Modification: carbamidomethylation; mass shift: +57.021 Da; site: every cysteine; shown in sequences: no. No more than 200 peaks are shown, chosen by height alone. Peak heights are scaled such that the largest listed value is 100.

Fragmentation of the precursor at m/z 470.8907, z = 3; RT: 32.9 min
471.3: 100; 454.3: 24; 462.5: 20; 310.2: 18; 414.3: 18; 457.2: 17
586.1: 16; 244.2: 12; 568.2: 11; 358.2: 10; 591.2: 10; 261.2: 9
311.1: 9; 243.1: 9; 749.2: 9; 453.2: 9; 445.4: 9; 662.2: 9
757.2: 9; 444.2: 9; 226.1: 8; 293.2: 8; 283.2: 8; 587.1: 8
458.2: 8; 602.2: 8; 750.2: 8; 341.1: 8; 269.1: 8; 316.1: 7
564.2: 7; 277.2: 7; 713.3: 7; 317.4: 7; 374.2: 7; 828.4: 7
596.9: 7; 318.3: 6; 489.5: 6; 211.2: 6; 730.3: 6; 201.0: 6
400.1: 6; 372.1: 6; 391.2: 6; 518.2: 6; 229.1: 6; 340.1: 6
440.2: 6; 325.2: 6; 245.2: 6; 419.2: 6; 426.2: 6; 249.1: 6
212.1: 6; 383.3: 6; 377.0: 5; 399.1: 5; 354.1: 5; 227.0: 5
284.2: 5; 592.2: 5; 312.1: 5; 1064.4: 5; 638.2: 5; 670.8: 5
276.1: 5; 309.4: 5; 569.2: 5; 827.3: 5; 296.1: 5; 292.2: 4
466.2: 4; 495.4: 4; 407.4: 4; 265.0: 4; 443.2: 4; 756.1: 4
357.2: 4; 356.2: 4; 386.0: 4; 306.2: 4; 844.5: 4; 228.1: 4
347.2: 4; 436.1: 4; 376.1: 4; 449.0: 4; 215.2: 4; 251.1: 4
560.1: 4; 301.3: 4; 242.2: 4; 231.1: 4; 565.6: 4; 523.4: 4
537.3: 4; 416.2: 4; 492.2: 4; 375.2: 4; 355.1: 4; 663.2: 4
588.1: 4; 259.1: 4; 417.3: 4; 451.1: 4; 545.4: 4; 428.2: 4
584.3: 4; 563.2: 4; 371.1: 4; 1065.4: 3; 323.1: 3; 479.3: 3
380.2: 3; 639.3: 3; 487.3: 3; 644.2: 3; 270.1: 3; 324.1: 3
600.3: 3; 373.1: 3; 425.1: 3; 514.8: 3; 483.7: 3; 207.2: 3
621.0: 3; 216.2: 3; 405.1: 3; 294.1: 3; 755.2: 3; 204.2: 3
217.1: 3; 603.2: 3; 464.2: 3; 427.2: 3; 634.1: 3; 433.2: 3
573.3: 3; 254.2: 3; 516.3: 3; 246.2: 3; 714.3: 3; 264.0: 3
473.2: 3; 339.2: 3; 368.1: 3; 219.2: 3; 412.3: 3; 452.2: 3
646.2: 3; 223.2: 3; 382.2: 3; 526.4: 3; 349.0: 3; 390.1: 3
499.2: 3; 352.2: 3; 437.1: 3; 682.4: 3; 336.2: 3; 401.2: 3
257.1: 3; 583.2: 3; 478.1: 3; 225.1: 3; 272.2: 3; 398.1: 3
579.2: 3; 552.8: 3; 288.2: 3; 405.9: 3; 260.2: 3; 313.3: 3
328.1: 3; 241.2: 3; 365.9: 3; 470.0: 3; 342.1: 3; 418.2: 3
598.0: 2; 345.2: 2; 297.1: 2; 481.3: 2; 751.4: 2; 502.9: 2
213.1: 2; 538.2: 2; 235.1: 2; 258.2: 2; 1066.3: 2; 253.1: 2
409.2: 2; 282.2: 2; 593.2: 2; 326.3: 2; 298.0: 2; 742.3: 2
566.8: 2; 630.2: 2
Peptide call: AFKDEAYEFYK
Assignment confidence: high, 99%
Precursor mass error: -0.0 ppm | Bond coverage: 7 of 10 | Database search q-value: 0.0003 | Protein: Cytochrome P450 (cypA, O08469) | Organism: Bacillus subtilis | Precursor neutral mass: 1409.650 Da
Identified fragments: 219.2 -> b2+, 310.2 -> y2+, 347.2 -> b3+, 457.2 -> y3+, 586.1 -> y4+, 591.2 -> b5+, 662.2 -> b6+, 663.2 -> b6+ isotope, 749.2 -> y5+, 1064.4 -> y8+, 1065.4 -> y8+ isotope

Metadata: Sample: Bacillus subtilis subsp. subtilis NCIB 3610 = ATCC 6051 = DSM 10. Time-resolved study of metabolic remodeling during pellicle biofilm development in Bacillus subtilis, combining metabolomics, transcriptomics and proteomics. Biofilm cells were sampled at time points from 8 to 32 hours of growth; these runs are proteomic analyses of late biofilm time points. Experimental condition: strain: NCIB 3610; material: pellicle biofilm cells; time: 32 h. Proteins were subjected to digestion with trypsin. The data were collected using HCD fragmentation. Fragment masses are of low resolution, good to about 0.5 m/z.